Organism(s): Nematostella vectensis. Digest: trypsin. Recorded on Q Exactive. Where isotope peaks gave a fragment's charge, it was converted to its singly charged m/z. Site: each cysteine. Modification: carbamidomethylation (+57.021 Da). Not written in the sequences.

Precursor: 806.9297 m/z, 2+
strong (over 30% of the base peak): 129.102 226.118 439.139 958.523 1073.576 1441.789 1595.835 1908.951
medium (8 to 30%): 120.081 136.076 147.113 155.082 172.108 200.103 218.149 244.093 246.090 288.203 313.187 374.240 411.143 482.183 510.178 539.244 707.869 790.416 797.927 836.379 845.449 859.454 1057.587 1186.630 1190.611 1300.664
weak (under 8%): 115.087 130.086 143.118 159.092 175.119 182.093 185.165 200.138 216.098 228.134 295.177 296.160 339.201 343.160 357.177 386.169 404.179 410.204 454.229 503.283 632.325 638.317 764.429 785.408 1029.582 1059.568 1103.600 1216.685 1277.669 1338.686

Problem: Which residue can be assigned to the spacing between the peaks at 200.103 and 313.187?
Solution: The gap comes to 113.084. The residue that fits is leucine or isoleucine (L/I), residue mass 113.084.

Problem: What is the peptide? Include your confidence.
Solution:
1. QALNEVVNLEEGVAK: very high, 99%

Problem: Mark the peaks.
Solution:
129.102 y1-H2O
130.086 y1-NH3
147.113 y1
172.108 a2
182.093 b2-H2O
200.103 b2
200.138 y2-H2O
218.149 y2
228.134 internal GVA
295.177 b3-H2O
296.160 b3-NH3
313.187 b3
343.160 internal NEV
357.177 internal LNE
374.240 y4
410.204 b4-NH3
503.283 y5
539.244 b5-NH3
632.325 y6
638.317 b6-NH3
797.927 precursor-H2O²⁺
859.454 y8
958.523 y9
1057.587 y10
1186.630 y11
1300.664 y12